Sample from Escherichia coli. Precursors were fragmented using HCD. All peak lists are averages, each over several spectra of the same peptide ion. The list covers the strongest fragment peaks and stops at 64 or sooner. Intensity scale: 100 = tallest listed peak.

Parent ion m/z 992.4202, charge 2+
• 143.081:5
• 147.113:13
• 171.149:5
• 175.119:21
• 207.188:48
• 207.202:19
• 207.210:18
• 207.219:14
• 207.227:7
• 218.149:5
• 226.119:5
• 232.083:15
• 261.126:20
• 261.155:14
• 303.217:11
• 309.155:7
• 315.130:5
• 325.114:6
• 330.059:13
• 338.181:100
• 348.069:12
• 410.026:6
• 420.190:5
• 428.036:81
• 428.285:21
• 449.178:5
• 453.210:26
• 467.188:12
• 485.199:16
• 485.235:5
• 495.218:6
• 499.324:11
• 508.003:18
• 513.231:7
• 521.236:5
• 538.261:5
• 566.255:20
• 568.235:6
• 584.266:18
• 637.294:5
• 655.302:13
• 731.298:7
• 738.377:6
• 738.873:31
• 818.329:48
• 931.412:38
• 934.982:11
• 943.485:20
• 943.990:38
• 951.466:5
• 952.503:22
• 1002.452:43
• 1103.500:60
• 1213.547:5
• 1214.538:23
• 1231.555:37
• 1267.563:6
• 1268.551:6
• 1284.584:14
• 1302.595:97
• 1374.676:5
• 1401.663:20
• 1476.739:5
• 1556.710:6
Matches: {"AADGS(+79.97)TVAQTALSYDDYR": 0.70, "AADGST(+79.97)VAQTALSYDDYR": 0.30}
Protein: Sugar phosphatase YidA (yidA, P0A8Y5)
Fragment matches for the first candidate:
b2 143.081
y1 175.119
b4 315.130
y2 338.181
y3 453.210
b6-H3PO4 485.199
y4 568.235
b7-H3PO4 584.266
b8-H3PO4 655.302
y5 731.298
y6 818.329
y7 931.412
y8 1002.452
y9 1103.500
y10-H2O 1213.547
y10-NH3 1214.538
y10 1231.555
y11-H2O 1284.584
y11 1302.595
y12 1401.663